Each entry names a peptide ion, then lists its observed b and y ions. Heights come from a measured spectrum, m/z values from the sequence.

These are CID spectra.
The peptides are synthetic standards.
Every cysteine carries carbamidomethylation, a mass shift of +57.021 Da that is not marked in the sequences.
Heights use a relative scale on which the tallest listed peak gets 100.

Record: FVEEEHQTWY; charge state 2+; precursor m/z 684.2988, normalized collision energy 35
247.144  11% "b(2)"
368.160  27% "y(2)"
376.187  5% "b(3)"
450.198  2% "b(7)²⁺"
469.208  2% "y(3)"
500.722  5% "b(8)²⁺"
505.229  3% "b(4)"
561.230  6% "y(8)²⁺"
593.762  100% "b(9)²⁺"
597.267  3% "y(4)"
610.765  1% "y(9)²⁺"
634.272  3% "b(5)"
734.326  6% "y(5)"
771.331  4% "b(6)"
863.368  5% "y(6)"
899.389  10% "b(7)"
992.411  9% "y(7)"
1000.437  79% "b(8)"
1121.453  25% "y(8)"
1186.516  29% "b(9)"
1220.522  1% "y(9)"

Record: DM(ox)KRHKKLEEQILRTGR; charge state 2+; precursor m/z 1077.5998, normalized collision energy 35
843.516  6% "y(7)"
946.569  6% "y(15)²⁺"
972.559  17% "y(8)"
990.544  33% "b(16)²⁺"
1020.086  100% "y(16)²⁺"
1182.641  11% "b(9)"

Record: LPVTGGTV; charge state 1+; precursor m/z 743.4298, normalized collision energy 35
276.155  3% "y(3)"
310.213  17% "b(3)"
333.177  3% "y(4)"
411.260  44% "b(4)"
434.225  87% "y(5)"
468.282  34% "b(5)"
525.303  50% "b(6)"
533.293  10% "y(6)"
626.351  100% "b(7)"
630.346  70% "y(7)"

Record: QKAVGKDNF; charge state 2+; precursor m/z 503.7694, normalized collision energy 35
166.086  4% "y(1)"
242.648  8% "b(5)²⁺"
257.161  8% "b(2)"
280.129  27% "y(2)"
328.198  15% "b(3)"
375.693  8% "y(7)²⁺"
395.156  12% "y(3)"
421.230  69% "b(8)²⁺"
427.266  31% "b(4)"
439.740  12% "y(8)²⁺"
523.251  12% "y(4)"
580.273  100% "y(5)"
612.383  8% "b(6)"
679.341  50% "y(6)"
727.410  12% "b(7)"
750.378  77% "y(7)"
878.473  4% "y(8)"

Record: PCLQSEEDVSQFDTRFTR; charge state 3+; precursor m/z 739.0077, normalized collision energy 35
258.091  12% "b(2)"
340.696  10% "y(5)²⁺"
371.175  6% "b(3)"
423.235  2% "y(3)"
499.233  4% "b(4)"
535.773  1% "y(8)²⁺"
579.336  4% "y(4)"
586.265  1% "b(5)"
628.823  12% "y(10)²⁺"
680.384  6% "y(5)"
686.336  8% "y(11)²⁺"
715.308  1% "b(6)"
750.857  9% "y(12)²⁺"
815.379  10% "y(13)²⁺"
858.895  46% "y(14)²⁺"
922.924  31% "y(15)²⁺"
959.378  5% "b(8)"
970.428  4% "b(16)²⁺"
979.466  100% "y(16)²⁺"
1059.481  29% "y(17)²⁺"
1535.632  2% "b(13)"

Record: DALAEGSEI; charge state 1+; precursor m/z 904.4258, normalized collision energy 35
371.193  4% "b(4)"
500.235  15% "b(5)"
534.241  25% "y(5)"
557.257  12% "b(6)"
605.278  19% "y(6)"
644.289  30% "b(7)"
718.362  10% "y(7)"
773.331  100% "b(8)"

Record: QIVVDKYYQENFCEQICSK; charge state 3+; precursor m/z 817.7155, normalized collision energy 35
234.145  2% "y(2)"
341.218  1% "b(3)"
394.175  29% "y(3)"
423.740  7% "b(7)²⁺"
440.287  2% "b(4)"
462.699  6% "y(7)²⁺"
507.260  17% "y(4)"
536.234  7% "y(8)²⁺"
555.314  2% "b(5)"
593.255  5% "y(9)²⁺"
633.822  3% "b(10)²⁺"
635.318  13% "y(5)"
657.776  4% "y(10)²⁺"
683.409  2% "b(6)"
690.843  2% "b(11)²⁺"
721.806  9% "y(11)²⁺"
764.361  31% "y(6)"
803.337  9% "y(12)²⁺"
844.393  1% "b(13)²⁺"
846.472  1% "b(7)"
884.869  5% "y(13)²⁺"
908.914  4% "b(14)²⁺"
924.391  42% "y(7)"
948.916  17% "y(14)²⁺"
972.943  6% "b(15)²⁺"
1006.430  28% "y(15)²⁺"
1009.535  3% "b(8)"
1029.485  12% "b(16)²⁺"
1055.964  34% "y(16)²⁺"
1071.460  23% "y(8)"
1105.498  100% "y(17)²⁺"
1109.501  3% "b(17)²⁺"
1137.594  2% "b(9)"
1153.017  4% "b(18)²⁺"
1185.503  13% "y(9)"
1314.545  8% "y(10)"
1442.604  2% "y(11)"

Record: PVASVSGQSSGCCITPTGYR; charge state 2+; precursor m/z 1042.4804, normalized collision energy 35
338.182  2% "y(2)"
355.198  3% "b(4)"
395.204  6% "y(3)"
454.266  4% "b(5)"
496.251  2% "y(4)"
541.298  5% "b(6)"
592.763  1% "y(10)²⁺"
593.304  100% "y(5)"
598.320  2% "b(7)"
694.352  65% "y(6)"
726.378  8% "b(8)"
743.824  1% "y(13)²⁺"
772.335  2% "y(14)²⁺"
807.436  9% "y(7)"
813.410  7% "b(9)"
815.851  3% "y(15)²⁺"
865.385  3% "y(16)²⁺"
900.442  5% "b(10)"
908.901  3% "y(17)²⁺"
944.420  11% "y(18)²⁺"
957.464  3% "b(11)"
967.467  20% "y(8)"
993.954  1% "y(19)²⁺"
1117.494  5% "b(12)"
1127.497  8% "y(9)"
1184.519  27% "y(10)"
1271.551  28% "y(11)"
1277.525  5% "b(13)"
1358.583  41% "y(12)"
1390.609  26% "b(14)"
1486.641  6% "y(13)"
1491.657  41% "b(15)"
1543.663  21% "y(14)"
1630.695  34% "y(15)"
1689.757  4% "b(17)"
1729.763  4% "y(16)"
1816.795  6% "y(17)"
1887.832  2% "y(18)"
1909.842  4% "b(19)"

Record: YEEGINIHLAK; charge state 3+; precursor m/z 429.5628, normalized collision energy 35
147.113  3% "y(1)"
218.150  3% "y(2)"
234.650  2% "y(4)²⁺"
293.113  53% "b(2)"
331.234  5% "y(3)"
348.214  8% "y(6)²⁺"
404.756  6% "y(7)²⁺"
422.156  5% "b(3)"
433.266  2% "y(8)²⁺"
468.293  11% "y(4)"
478.727  1% "b(8)²⁺"
479.177  3% "b(4)"
497.788  100% "y(9)²⁺"
535.269  1% "b(9)²⁺"
562.309  20% "y(10)²⁺"
570.788  2% "b(10)²⁺"
581.377  5% "y(5)"
592.261  2% "b(5)"
695.420  9% "y(6)"
706.304  2% "b(6)"

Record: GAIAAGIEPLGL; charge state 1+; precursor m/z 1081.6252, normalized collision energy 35
384.224  2% "b(5)"
399.260  25% "y(4)"
441.246  5% "b(6)"
528.303  22% "y(5)"
554.330  17% "b(7)"
641.387  3% "y(6)"
683.372  100% "b(8)"
698.408  14% "y(7)"
769.445  33% "y(8)"
780.425  12% "b(9)"
840.483  21% "y(9)"
893.509  56% "b(10)"
950.531  58% "b(11)"
953.567  6% "y(10)"